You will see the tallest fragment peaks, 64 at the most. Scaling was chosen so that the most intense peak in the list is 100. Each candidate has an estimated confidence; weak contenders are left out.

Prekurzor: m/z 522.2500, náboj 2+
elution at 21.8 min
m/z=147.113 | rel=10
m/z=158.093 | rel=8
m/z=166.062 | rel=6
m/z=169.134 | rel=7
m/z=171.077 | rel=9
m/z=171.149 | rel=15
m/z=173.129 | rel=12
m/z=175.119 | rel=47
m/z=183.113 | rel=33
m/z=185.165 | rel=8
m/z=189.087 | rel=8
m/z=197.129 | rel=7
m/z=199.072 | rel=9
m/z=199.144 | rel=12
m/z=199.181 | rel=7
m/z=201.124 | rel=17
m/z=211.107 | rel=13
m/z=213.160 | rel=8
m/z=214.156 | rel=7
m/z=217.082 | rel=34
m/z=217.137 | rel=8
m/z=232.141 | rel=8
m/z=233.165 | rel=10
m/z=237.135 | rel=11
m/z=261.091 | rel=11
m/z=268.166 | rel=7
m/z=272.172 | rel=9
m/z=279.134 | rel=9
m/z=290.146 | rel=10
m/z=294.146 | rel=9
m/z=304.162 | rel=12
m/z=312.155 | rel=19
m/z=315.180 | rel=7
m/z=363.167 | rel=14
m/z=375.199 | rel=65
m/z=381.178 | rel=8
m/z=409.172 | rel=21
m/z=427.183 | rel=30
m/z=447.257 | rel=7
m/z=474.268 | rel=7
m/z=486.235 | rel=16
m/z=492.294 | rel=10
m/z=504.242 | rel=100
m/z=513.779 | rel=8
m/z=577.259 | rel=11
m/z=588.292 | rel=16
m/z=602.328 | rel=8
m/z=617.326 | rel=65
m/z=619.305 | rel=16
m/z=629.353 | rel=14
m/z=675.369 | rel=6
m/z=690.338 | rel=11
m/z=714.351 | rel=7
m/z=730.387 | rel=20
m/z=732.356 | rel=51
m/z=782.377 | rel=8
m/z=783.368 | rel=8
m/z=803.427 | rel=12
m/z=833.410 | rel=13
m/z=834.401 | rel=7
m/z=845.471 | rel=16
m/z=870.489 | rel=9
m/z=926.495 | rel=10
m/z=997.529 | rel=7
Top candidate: [Gln->pyro-Glu]-QVTDLEAER [probable]
Modifications: cyclisation to pyroglutamate on the N-terminus | Formula: C43H70N12O18 | Cleavages seen: 7 of 8 | Protein: TNFAIP3-interacting protein 1 (TNIP1, Q15025) | Precursor neutral mass: 1042.485 Da | Order not fixed by the main ion series: Q1-V2
Ion assignments:
m/z=147.113 | rel=10 | annotation=?
m/z=158.093 | rel=8 | annotation=y1-NH3
m/z=166.062 | rel=6 | annotation=?
m/z=169.134 | rel=7 | annotation=?
m/z=171.077 | rel=9 | annotation=?
m/z=171.149 | rel=15 | annotation=?
m/z=173.129 | rel=12 | annotation=internal VT-CO
m/z=175.119 | rel=47 | annotation=y1
m/z=183.113 | rel=33 | annotation=a2
m/z=185.165 | rel=8 | annotation=?
m/z=189.087 | rel=8 | annotation=internal TD-CO
m/z=197.129 | rel=7 | annotation=?
m/z=199.072 | rel=9 | annotation=internal TD-H2O
m/z=199.144 | rel=12 | annotation=?
m/z=199.181 | rel=7 | annotation=?
m/z=201.124 | rel=17 | annotation=internal VT
m/z=211.107 | rel=13 | annotation=b2
m/z=213.160 | rel=8 | annotation=?
m/z=214.156 | rel=7 | annotation=?
m/z=217.082 | rel=34 | annotation=internal TD
m/z=217.137 | rel=8 | annotation=?
m/z=232.141 | rel=8 | annotation=?
m/z=233.165 | rel=10 | annotation=?
m/z=237.135 | rel=11 | annotation=?
m/z=261.091 | rel=11 | annotation=?
m/z=268.166 | rel=7 | annotation=?
m/z=272.172 | rel=9 | annotation=?
m/z=279.134 | rel=9 | annotation=?
m/z=290.146 | rel=10 | annotation=?
m/z=294.146 | rel=9 | annotation=b3-H2O
m/z=304.162 | rel=12 | annotation=y2
m/z=312.155 | rel=19 | annotation=b3
m/z=315.180 | rel=7 | annotation=?
m/z=363.167 | rel=14 | annotation=?
m/z=375.199 | rel=65 | annotation=y3
m/z=381.178 | rel=8 | annotation=?
m/z=409.172 | rel=21 | annotation=b4-H2O
m/z=427.183 | rel=30 | annotation=b4
m/z=447.257 | rel=7 | annotation=?
m/z=474.268 | rel=7 | annotation=?
m/z=486.235 | rel=16 | annotation=y4-H2O
m/z=492.294 | rel=10 | annotation=?
m/z=504.242 | rel=100 | annotation=y4
m/z=513.779 | rel=8 | annotation=?
m/z=577.259 | rel=11 | annotation=?
m/z=588.292 | rel=16 | annotation=?
m/z=602.328 | rel=8 | annotation=?
m/z=617.326 | rel=65 | annotation=y5
m/z=619.305 | rel=16 | annotation=?
m/z=629.353 | rel=14 | annotation=?
m/z=675.369 | rel=6 | annotation=?
m/z=690.338 | rel=11 | annotation=?
m/z=714.351 | rel=7 | annotation=?
m/z=730.387 | rel=20 | annotation=?
m/z=732.356 | rel=51 | annotation=y6
m/z=782.377 | rel=8 | annotation=?
m/z=783.368 | rel=8 | annotation=?
m/z=803.427 | rel=12 | annotation=?
m/z=833.410 | rel=13 | annotation=?
m/z=834.401 | rel=7 | annotation=?
m/z=845.471 | rel=16 | annotation=?
m/z=870.489 | rel=9 | annotation=?
m/z=926.495 | rel=10 | annotation=?
m/z=997.529 | rel=7 | annotation=?

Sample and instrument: The sample derives from Homo sapiens. HEK293T cells expressing GAG-bait fusions plus VSV-G and tagged VSV-G; released virus-like particles purified by single-step antibody capture; proteins digested and analysed by LC-MS/MS on a Q Exactive. Experimental condition: strain: HEK293T; material: virus-like particles; genotype: GAG-A20 (TNFAIP3) bait; treatment: TNF stimulation. The proteins underwent trypsin digestion. Fragmentation was carried out by HCD.